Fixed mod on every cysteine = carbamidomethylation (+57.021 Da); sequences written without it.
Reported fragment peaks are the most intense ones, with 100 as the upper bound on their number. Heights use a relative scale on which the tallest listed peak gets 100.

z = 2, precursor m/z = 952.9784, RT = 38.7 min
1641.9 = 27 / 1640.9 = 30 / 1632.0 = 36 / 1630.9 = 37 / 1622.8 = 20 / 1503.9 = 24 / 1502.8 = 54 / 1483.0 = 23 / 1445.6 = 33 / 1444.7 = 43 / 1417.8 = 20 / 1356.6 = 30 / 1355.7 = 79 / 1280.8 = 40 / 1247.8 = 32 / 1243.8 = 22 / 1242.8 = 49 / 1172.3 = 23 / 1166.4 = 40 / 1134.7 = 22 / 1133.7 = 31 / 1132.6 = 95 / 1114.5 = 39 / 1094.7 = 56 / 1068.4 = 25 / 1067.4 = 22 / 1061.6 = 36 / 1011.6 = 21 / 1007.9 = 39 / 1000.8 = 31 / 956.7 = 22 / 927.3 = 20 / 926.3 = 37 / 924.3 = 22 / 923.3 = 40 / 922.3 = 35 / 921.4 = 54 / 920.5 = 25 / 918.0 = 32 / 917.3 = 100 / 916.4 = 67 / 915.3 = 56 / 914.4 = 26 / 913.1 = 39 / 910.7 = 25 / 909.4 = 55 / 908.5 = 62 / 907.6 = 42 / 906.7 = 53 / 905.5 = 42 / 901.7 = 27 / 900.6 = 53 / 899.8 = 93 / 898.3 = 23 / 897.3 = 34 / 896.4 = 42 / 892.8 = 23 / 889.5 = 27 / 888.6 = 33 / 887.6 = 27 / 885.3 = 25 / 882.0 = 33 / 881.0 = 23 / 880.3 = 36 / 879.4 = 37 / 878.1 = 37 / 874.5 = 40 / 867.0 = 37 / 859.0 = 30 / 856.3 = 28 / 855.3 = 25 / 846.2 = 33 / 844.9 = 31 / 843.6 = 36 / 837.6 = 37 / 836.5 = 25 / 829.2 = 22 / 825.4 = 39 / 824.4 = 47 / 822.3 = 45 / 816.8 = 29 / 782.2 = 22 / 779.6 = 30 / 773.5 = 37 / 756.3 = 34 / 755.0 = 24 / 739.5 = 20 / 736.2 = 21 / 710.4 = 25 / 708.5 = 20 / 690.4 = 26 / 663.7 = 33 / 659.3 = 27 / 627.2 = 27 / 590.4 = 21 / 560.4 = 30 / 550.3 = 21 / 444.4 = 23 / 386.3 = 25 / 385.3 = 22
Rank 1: unassigned

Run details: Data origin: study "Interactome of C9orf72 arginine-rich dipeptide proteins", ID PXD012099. Taxonomy: Drosophila melanogaster. Conditions of this sample: material: brain (adult neurons); genotype: elavGS-driven polyPR (90-100 repeats) with GSTAP tag; treatment: bait: polyPR; extract: tandem affinity purification (GSTAP). Protein digestion was performed with trypsin. Peptides were fragmented with CID and the spectra were recorded on LTQ Orbitrap Velos. Expect fragment mass errors of up to 0.5 m/z.